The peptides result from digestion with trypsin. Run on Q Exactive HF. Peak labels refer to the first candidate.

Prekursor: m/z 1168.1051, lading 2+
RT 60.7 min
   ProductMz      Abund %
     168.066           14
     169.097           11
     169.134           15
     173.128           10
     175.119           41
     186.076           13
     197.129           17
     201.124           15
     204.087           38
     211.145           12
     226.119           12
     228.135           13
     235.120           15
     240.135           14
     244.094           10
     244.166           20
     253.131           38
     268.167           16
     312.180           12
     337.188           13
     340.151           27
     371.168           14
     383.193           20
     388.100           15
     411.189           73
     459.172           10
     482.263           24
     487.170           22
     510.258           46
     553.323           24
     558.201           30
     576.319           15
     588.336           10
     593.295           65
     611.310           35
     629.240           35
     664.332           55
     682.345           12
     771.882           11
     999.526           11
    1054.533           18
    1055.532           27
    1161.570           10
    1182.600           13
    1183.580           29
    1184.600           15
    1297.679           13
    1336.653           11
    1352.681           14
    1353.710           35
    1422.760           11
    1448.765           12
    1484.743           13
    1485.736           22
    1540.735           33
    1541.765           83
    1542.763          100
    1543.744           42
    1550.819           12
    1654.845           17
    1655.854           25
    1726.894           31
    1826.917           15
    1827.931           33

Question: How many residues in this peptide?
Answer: 22 residues long.

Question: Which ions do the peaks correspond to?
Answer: 175.119 = y1 +R, 312.180 = y2 +H, 553.323 = y4 +QL, 1054.533 = y9, 1182.600 = y10 +Q, 1352.681 = y12 +GL, 340.151 = b3 +[Gln->pyro-Glu]-QLD, 411.189 = b4 +A, 510.258 = b5 +V, 611.310 = b6 +T, 682.345 = b7 +A, 593.295 = b6-H2O, 664.332 = b7-H2O, 197.129 = a2, 383.193 = a4, 482.263 = a5

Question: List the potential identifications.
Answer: [Gln->pyro-Glu]-QLDAVTAIGMGLQGSLEDQLHR (0.99)

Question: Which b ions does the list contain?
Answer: b3, b4, b5, b6 and b7.

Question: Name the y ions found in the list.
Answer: y1, y2, y4, y9, y10 and y12.

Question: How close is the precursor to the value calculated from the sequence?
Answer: The calculated m/z comes out at 1168.0892, for an error of +13.6 ppm.

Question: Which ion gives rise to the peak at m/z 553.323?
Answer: Assignment for m/z 553.323: y4, i.e. the last 4 residues (QLHR), charge 1+.